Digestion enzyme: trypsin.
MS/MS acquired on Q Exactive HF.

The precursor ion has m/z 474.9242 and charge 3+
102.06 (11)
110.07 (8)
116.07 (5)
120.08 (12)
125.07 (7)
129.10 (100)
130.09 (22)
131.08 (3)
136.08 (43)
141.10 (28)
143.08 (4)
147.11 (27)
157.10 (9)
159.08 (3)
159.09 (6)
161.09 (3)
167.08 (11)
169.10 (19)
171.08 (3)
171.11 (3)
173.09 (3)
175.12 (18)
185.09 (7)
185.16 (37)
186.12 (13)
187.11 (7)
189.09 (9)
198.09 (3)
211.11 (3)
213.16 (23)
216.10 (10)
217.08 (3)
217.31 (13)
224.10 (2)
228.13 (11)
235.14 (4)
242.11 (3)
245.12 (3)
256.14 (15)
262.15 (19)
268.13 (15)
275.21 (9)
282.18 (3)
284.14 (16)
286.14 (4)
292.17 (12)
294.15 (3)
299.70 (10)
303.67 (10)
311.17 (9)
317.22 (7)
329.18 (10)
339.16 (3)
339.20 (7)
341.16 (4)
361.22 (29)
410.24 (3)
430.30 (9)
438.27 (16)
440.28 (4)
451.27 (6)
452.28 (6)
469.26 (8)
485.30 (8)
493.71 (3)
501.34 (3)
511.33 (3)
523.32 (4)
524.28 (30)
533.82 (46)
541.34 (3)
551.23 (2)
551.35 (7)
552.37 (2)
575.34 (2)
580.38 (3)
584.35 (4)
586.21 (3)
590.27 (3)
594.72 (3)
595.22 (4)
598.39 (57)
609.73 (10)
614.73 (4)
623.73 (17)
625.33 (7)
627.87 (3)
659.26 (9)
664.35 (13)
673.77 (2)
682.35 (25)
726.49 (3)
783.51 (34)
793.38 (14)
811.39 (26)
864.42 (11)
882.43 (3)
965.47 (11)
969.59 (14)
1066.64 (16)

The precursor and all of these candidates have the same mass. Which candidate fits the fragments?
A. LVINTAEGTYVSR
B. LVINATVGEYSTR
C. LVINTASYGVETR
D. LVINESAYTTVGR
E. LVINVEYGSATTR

LVINTAEGTYVSR, listed as A. Tally of matched b and y ions: 11 for A, 5 for B, 6 for C, 3 for D and 3 for E.

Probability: 99%
Ions assigned: 102.06 (imm E); 136.08 (imm Y); 175.12 (y(1)); 185.16 (a(2)); 213.16 (b(2)); 245.12 (y(2)-NH3); 262.15 (y(2)); 311.17 (internal-INT-H2O); 329.18 (internal-INT); 361.22 (y(3)); 440.28 (b(4)); 469.26 (precursor-NH3+++); 523.32 (b(5)-H2O); 524.28 (y(4)); 541.34 (b(5)); 625.33 (y(5)); 664.35 (y(6)-H2O); 682.35 (y(6)); 793.38 (y(7)-H2O); 811.39 (y(7)); 864.42 (y(8)-H2O); 882.43 (y(8)); 965.47 (y(9)-H2O)
Likely co-fragmented peptide: APSTPWGKPALGLK (3+), giving 147.11 (y(1)); 169.10 (b(2)); 317.22 (y(3)); 430.30 (y(4)); 501.34 (y(5)); 598.39 (y(6)); 726.49 (y(7)); 783.51 (y(8)); 969.59 (y(9)); 1066.64 (y(10))